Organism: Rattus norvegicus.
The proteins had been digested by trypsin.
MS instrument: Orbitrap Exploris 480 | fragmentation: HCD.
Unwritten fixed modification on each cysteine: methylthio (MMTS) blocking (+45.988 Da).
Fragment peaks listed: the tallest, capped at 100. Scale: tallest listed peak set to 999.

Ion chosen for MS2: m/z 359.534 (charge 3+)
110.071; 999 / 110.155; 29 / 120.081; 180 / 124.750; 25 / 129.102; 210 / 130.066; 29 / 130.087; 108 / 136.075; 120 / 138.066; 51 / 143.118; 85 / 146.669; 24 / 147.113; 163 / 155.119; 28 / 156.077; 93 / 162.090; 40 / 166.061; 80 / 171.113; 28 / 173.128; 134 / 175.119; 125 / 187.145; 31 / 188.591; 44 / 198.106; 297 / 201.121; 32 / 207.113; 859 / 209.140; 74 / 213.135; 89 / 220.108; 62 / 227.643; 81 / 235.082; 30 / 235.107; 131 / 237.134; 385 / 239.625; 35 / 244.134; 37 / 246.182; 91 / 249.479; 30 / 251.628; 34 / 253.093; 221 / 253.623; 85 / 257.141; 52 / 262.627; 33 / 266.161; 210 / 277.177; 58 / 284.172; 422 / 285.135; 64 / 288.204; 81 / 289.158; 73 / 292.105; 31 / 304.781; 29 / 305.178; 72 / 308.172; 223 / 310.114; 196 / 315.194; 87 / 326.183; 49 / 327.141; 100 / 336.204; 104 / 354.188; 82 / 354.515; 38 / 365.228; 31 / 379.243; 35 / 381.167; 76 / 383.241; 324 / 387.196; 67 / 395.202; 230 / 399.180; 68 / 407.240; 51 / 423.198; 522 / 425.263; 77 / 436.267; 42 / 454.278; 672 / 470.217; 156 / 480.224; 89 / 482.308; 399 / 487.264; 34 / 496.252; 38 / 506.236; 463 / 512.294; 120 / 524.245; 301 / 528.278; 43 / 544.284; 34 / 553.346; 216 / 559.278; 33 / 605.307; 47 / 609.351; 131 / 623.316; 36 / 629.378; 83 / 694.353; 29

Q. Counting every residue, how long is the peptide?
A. Residues: 10.

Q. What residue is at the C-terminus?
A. K, lysine.

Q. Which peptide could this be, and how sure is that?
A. HDGITVAVHK
Certainty: confident, 99%
Also possible: -

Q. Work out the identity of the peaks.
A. H immonium (110.07) | y1-H2O (129.10) | y1-NH3 (130.09) | int(GI-CO) (143.12) | y1 (147.11) | int(GI) (171.11) | int(TV-CO) (173.13) | int(TV) (201.12) | int(VH-CO) (209.14) | y4^2 (227.64) | b2-H2O (235.08) | int(VH) (237.13) | b2 (253.09) | b5-H2O^2 (253.62) | b5^2 (262.63) | y2-H2O (266.16) | y5^2 (277.18) | y2 (284.17) | b3-H2O (292.11) | int(AVH) (308.17) | b3 (310.11) | y3-H2O (365.23) | y3 (383.24) | a4 (395.20) | int(VAVH) (407.24) | b4 (423.20) | y4-H2O (436.27) | y4 (454.28) | a5 (496.25) | b5-H2O (506.24) | b5 (524.25) | y5 (553.35) | b6-H2O (605.31) | b6 (623.32) | b7 (694.35)

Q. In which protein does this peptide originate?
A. Ragulator complex protein LAMTOR5 (Lamtor5, D3ZF11), residues 144 to 153; number of other genes with the same peptide: 1.

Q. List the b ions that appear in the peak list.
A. b2, b3, b4, b5, b6 and b7.

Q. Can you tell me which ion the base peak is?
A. m/z 110.071 is due to H immonium, that is, the immonium ion of histidine.